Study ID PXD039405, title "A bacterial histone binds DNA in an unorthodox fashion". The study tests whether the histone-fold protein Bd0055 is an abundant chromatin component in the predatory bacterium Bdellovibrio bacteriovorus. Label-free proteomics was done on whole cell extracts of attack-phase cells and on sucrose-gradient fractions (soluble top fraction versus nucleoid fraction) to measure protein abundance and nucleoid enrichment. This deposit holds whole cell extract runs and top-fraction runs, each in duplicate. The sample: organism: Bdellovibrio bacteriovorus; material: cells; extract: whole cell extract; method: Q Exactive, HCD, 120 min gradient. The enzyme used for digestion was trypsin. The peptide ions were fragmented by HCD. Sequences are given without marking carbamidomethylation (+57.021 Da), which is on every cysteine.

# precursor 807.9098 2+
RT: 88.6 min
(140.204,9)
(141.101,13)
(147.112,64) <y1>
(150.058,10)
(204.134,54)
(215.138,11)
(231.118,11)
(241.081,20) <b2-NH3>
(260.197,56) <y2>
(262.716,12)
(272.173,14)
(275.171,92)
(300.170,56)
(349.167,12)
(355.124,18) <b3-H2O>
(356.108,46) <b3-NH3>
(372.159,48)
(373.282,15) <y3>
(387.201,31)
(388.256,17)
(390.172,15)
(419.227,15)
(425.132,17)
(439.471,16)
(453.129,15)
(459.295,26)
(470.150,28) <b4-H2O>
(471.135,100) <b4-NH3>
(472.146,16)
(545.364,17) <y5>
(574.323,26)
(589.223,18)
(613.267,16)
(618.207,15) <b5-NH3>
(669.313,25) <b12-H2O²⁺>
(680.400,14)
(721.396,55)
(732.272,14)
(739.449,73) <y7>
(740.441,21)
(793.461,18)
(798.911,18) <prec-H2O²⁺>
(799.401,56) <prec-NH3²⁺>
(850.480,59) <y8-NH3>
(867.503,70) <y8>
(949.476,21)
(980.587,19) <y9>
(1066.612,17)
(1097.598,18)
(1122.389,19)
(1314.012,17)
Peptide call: QEDDFIQGHTALLK
ID confidence: 99%
PTMs: none
Calculated monoisotopic mass: 1613.8049 Da
Mass error: +0.1 ppm
Matched intensity: 47%
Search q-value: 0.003
Species: Bdellovibrio bacteriovorus
Neutral mass: 1613.805 Da
Order not shown by the fragments: Q1-F5, G8-H9, T10-A11